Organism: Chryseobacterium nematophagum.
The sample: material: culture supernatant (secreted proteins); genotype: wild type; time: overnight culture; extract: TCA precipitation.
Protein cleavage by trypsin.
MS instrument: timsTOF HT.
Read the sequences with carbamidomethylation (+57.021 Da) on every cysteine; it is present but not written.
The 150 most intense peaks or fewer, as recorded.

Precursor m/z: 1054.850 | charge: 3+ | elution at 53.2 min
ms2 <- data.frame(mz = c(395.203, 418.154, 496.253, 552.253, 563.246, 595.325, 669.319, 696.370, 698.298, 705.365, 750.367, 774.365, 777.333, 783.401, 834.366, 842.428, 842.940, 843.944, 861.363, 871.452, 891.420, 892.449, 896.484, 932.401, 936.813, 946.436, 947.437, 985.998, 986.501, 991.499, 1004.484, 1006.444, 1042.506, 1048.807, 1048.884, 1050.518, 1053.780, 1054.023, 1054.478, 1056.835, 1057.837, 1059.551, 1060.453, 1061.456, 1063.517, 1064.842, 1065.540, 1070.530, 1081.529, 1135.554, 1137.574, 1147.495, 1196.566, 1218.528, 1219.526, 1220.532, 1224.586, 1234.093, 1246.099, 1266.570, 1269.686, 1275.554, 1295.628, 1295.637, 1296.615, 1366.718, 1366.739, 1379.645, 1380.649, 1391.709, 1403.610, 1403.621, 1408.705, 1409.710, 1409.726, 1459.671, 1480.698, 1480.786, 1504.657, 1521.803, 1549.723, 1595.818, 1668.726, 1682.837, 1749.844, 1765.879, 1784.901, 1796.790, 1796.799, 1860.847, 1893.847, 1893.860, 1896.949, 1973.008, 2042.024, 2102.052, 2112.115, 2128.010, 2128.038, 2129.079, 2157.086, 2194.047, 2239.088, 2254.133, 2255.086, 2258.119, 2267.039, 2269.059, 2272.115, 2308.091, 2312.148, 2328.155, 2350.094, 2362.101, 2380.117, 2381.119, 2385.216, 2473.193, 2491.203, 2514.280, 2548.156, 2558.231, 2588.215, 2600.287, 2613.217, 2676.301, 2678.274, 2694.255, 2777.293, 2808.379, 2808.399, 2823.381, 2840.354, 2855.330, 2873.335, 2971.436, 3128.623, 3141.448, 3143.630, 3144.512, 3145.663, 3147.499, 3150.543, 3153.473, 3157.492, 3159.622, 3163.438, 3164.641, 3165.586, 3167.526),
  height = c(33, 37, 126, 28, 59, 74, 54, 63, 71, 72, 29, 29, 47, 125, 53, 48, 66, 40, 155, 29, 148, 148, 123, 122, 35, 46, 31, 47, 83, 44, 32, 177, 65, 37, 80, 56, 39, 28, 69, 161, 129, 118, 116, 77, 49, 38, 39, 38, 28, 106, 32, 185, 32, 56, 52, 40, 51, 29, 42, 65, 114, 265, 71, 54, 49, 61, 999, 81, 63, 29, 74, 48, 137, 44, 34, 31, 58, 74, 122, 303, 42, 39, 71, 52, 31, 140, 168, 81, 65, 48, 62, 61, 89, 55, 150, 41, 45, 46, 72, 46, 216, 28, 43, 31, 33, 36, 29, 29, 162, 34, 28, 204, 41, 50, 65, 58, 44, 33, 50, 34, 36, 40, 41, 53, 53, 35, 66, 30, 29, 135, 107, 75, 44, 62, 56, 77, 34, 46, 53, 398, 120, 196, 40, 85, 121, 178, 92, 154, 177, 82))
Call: SSYPQSQIDPYITSDNPPLYISTVTYGR [confident]
Chemical formula: C142H212N34O48
Calculated mass: 3161.5193 Da
Share of listed intensity explained: 36%
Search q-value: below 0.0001
Protein: Thiol-activated cytolysin (D1632_04090, A0A3M7LEM4)
Location: 241-268
Protein's organism: Chryseobacterium nematophagum
Neutral mass: 3161.528 Da
Order not shown by the fragments: S1-Q5, S6-Q7, P10-Y11, P18-L19, Y26-R28
Fragment annotation: 395.203 is y3+ | 418.154 is int(TSDN) | 496.253 is y4+ | 563.246 is b5+ | 595.325 is y5+ | 669.319 is int(PQSQID) | 696.370 is y6+ | 783.401 is y7+ | 891.420 is b8+ | 892.449 is y16++ | 896.484 is y8+ | 1006.444 is b9+ | 1042.506 is y9-NH3+ | 1059.551 is y9+ | 1070.530 is y19-NH3++ | 1266.570 is b11+ | 1269.686 is y11+ | 1366.739 is y12+ | 1379.645 is b12+ | 1380.649 is b12+ iso1 | 1480.698 is b13+ | 1480.786 is y13+ | 1549.723 is b14-H2O+ | 1595.818 is y14+ | 1682.837 is y15+ | 1765.879 is y16-H2O+ | 1796.799 is b16+ | 1893.847 is b17+ | 1896.949 is y17+ | 2042.024 is y18-H2O+ | 2157.086 is y19+ | 2254.133 is y20-H2O+ | 2255.086 is y20-NH3+ | 2267.039 is b20+ | 2272.115 is y20+ | 2362.101 is b21-H2O+ | 2380.117 is b21+ | 2381.119 is b21+ iso1 | 2385.216 is y21+ | 2600.287 is y23+ | 2808.379 is y25-NH3+